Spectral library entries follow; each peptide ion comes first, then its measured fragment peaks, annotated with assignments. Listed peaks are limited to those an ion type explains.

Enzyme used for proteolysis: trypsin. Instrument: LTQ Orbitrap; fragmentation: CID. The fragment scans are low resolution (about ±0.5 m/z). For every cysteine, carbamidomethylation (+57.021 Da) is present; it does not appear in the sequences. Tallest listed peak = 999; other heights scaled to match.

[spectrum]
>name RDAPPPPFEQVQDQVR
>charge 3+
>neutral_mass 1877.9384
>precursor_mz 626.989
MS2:
m=385.3 h=73 y3-NH3
m=504.3 h=140 b9^2+
m=517.3 h=84 y4
m=537.4 h=92 b5
m=568.6 h=598 b10^2+
m=609.0 h=319 b11-H2O^2+
m=617.8 h=999 b11^2+
m=645.4 h=327 y5
m=682.0 h=319 b12^2+
m=739.5 h=161 b13^2+
m=803.4 h=160 b14^2+
m=852.9 h=634 b15^2+
m=872.4 h=103 y7
m=878.6 h=124 b8
m=1007.4 h=67 b9
Assignment confidence: 99%

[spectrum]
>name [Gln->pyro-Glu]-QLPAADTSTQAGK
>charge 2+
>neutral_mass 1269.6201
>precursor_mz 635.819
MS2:
m=393.5 h=98 b4
m=403.4 h=42 y4
m=464.3 h=148 b5
m=504.5 h=88 y5
m=514.8 h=306 y11-H2O^2+
m=523.9 h=999 y11^2+
m=591.2 h=123 y6
m=627.0 h=610 parent-H2O^2+
m=680.3 h=92 b7
m=692.5 h=114 y7
m=749.4 h=53 b8-H2O
m=789.5 h=81 y8-H2O
m=807.5 h=217 y8
m=868.4 h=74 b9
m=878.5 h=96 y9
m=1067.6 h=203 b11
Assignment confidence: 99%

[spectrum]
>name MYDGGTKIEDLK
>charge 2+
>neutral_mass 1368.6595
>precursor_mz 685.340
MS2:
m=242.2 h=51 y2-H2O
m=260.2 h=343 y2
m=267.1 h=87 a2
m=375.2 h=65 y3
m=410.2 h=52 b3
m=481.0 h=118 y9^2+
m=486.4 h=22 y4-H2O
m=504.4 h=48 y4
m=538.5 h=164 y10^2+
m=599.4 h=22 y5-H2O
m=617.5 h=65 y5
m=618.5 h=21 y5 13C
m=620.1 h=121 y11^2+
m=676.5 h=207 parent-H2O^2+
m=735.4 h=24 b7-H2O
m=745.5 h=48 y6
m=746.6 h=16 y6 13C
m=753.5 h=23 b7
m=846.6 h=42 y7
m=847.8 h=19 y7 13C
m=848.6 h=23 b8-H2O
m=866.4 h=51 b8
m=867.4 h=18 b8 13C
m=903.6 h=46 y8
m=904.6 h=21 y8 13C
m=960.6 h=202 y9
m=961.5 h=69 y9 13C
m=995.4 h=78 b9
m=996.5 h=26 b9 13C
m=1057.6 h=29 y10-H2O
m=1075.6 h=236 y10
m=1076.8 h=53 y10 13C
m=1092.5 h=103 b10-H2O
m=1110.5 h=999 b10
m=1111.5 h=387 b10 13C
m=1205.5 h=23 b11-H2O
m=1223.6 h=109 b11
m=1224.6 h=43 b11 13C
m=1238.6 h=24 y11
Assignment confidence: 99%

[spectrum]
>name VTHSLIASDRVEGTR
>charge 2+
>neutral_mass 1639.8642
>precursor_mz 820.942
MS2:
m=333.4 h=391 y3
m=425.4 h=129 b4
m=444.3 h=107 y4-H2O
m=520.3 h=165 b5-H2O
m=538.5 h=310 b5
m=561.5 h=297 y5
m=562.5 h=126 y5 13C
m=623.4 h=215 a6
m=651.4 h=287 b6
m=652.5 h=137 b6 13C
m=717.3 h=890 y6
m=721.2 h=385 y13^2+
m=722.6 h=189 b7
m=809.6 h=289 b8
m=812.0 h=999 parent-H2O^2+
m=924.4 h=697 b9
m=925.5 h=390 b9 13C
m=1179.7 h=151 b11
m=1180.7 h=134 b11 13C
m=1290.8 h=130 b12-H2O
m=1308.8 h=787 b12
m=1309.6 h=388 b12 13C
m=1467.1 h=258 b14
m=1468.0 h=91 b14 13C
Assignment confidence: 99%